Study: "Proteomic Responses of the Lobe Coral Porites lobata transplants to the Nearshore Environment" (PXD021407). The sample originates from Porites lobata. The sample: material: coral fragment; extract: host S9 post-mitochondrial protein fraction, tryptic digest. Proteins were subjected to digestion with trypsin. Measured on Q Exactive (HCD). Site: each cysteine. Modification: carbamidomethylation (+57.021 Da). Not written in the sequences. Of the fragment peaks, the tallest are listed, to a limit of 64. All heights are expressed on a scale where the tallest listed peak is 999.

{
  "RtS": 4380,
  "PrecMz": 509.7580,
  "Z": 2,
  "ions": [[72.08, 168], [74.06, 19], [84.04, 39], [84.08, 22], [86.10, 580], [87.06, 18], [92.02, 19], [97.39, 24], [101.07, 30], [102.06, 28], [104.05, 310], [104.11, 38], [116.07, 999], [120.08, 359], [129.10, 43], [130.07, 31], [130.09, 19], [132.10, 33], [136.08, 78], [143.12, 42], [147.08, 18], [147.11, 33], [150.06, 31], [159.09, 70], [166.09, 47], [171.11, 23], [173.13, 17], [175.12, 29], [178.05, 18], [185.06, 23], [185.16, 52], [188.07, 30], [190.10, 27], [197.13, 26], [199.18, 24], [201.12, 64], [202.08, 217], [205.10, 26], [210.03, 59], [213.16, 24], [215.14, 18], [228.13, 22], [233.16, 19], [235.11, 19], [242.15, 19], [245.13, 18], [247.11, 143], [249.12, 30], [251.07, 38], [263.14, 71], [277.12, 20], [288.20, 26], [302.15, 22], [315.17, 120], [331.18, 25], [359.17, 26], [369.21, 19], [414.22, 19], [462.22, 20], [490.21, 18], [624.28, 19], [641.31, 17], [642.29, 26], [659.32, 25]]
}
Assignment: SNLVGMGIMP
Conf.: secure
Competing matches: none
Mods: none; Molecular formula: C43H75N11O13S2; Precursor error: +2.7 ppm; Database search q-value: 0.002; Cleavage: one end was not made by the enzyme; Order not fixed by the main ion series: S1-N2, V4-G7
Identified fragments:
116.07: y1
247.11: y2
202.08: b2
315.17: b3
659.32: b7
185.06: b2-NH3
641.31: b7-H2O
642.29: b7-NH3
143.12: internal GI-CO
171.11: internal GI
185.16: internal LV-CO
213.16: internal LV
228.13: internal NL
302.15: internal MGI
359.17: internal GMGI
72.08: Imm-V
86.10: Imm-L/I
87.06: Imm-N
104.05: Imm-M